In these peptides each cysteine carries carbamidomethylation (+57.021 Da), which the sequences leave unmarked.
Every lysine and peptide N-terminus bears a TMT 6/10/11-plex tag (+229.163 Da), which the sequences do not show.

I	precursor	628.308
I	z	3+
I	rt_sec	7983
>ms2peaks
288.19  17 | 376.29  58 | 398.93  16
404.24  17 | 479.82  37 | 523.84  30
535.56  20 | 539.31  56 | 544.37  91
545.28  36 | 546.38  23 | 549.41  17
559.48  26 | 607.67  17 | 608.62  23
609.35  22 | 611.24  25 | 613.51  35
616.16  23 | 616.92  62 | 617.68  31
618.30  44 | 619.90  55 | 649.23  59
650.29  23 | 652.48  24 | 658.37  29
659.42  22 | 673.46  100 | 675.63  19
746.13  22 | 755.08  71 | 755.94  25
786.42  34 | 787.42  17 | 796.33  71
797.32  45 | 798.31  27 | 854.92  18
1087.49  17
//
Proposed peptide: DSLLQDGEFS[Formyl]MDLR (prob. 0.40)
Observed mass: 1881.902 Da
Explained peaks:
y2	288.19
y5	649.23
y6	796.33
y6^2+	398.93
y9^2+	549.41
y10^2+	613.51
b4	658.37
b5	786.42
b7^2+	479.82
b8	1087.49
b8^2+	544.37
b9^2+	618.30
b10^2+	675.63
b13^2+	854.92
a2	404.24
y5 isotope	650.29
b5 isotope	787.42
y6 isotope	797.32

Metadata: This one is from Homo sapiens. Experimental condition: strain: OCI-AML3; material: cells. Peptides were generated by digestion with trypsin. Spectra were acquired by CID fragmentation. Fragment m/z values are accurate only to about 0.5.